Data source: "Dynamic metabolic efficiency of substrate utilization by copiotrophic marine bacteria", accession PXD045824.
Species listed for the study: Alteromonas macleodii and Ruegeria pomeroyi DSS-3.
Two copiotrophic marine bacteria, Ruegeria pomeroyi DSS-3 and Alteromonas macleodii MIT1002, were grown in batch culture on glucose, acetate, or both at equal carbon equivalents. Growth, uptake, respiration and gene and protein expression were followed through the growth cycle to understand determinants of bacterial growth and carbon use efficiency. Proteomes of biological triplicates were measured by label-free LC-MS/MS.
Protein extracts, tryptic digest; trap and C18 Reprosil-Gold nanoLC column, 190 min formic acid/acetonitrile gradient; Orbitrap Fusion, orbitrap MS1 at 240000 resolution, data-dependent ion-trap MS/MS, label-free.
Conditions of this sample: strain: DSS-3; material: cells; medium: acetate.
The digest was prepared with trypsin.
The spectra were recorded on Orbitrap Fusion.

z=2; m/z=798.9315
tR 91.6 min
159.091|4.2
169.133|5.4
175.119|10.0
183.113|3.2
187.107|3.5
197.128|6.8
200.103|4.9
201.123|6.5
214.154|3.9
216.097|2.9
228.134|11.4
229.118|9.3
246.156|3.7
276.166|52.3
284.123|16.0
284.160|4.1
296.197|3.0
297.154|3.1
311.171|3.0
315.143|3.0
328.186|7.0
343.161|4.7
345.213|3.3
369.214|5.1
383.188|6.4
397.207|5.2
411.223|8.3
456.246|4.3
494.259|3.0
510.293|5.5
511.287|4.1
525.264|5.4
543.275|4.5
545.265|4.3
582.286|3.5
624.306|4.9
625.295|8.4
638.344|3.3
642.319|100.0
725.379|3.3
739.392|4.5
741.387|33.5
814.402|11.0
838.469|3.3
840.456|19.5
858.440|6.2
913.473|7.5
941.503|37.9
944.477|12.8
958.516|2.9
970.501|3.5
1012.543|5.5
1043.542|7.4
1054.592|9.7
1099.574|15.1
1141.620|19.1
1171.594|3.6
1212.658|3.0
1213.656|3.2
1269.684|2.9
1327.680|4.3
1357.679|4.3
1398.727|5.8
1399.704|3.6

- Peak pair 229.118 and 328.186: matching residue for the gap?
  A residue mass of 99.068, that of valine (V), matches the observed gap of 99.068.

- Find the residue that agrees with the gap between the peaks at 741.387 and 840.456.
  Gap 99.069: valine (V), residue mass 99.068.

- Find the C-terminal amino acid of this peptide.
  The residue is arginine (R).

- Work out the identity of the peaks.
  175.119 = y(1)+ | 276.166 = y(2)+ | 545.265 = y(5)+ | 642.319 = y(6)+ | 741.387 = y(7)+ | 840.456 = y(8)+ | 941.503 = y(9)+ | 1054.592 = y(10)+ | 1141.620 = y(11)+ | 1269.684 = y(12)+ | 229.118 = b(2)+ | 328.186 = b(3)+ | 456.246 = b(4)+ | 543.275 = b(5)+ | 624.306 = y(6)-H2O+ | 625.295 = y(6)-NH3+ | 525.264 = b(5)-H2O+ | 638.344 = b(6)-H2O+ | 739.392 = b(7)-H2O+ | 838.469 = b(8)-H2O+ | 201.123 = a(2)+ | 169.133 = internal VP-CO | 197.128 = internal VP | 216.097 = internal QS | 228.134 = internal VQ | 296.197 = internal VVP | 343.161 = internal DVQ

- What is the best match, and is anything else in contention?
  {"LDVQSLTVVPPGDTR": 0.99}

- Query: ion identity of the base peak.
  What appears at m/z 642.319 is y(6)+, namely the last 6 residues (PPGDTR), charge 1+.